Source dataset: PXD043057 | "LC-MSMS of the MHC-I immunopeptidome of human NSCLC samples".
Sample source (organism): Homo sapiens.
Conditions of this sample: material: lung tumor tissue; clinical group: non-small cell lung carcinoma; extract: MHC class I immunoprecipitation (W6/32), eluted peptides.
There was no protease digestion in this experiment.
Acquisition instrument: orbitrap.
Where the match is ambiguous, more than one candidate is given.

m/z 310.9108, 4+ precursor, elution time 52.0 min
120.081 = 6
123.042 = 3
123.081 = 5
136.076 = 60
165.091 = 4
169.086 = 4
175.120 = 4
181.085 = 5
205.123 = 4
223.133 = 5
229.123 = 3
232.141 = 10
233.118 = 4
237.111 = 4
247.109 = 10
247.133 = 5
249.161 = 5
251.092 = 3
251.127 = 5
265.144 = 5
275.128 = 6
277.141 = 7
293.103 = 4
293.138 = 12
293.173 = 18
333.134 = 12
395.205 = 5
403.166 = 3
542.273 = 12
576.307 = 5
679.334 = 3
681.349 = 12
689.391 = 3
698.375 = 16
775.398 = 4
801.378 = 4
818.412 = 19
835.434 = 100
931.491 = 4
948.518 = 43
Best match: EYLHRFYGR
Est. probability: 0.99
Chemical formula: C58H81N17O14 | Mass error: -0.6 ppm | Share of listed intensity explained: 65% | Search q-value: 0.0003
Assigned peaks:
- imm F, 120.081
- imm Y, 136.076
- y1, 175.120
- y2, 232.141
- y3, 395.205
- y4, 542.273
- b5-H2O, 681.349
- y5, 698.375
- y6-NH3, 818.412
- y6, 835.434
- y7-NH3, 931.491
- y7, 948.518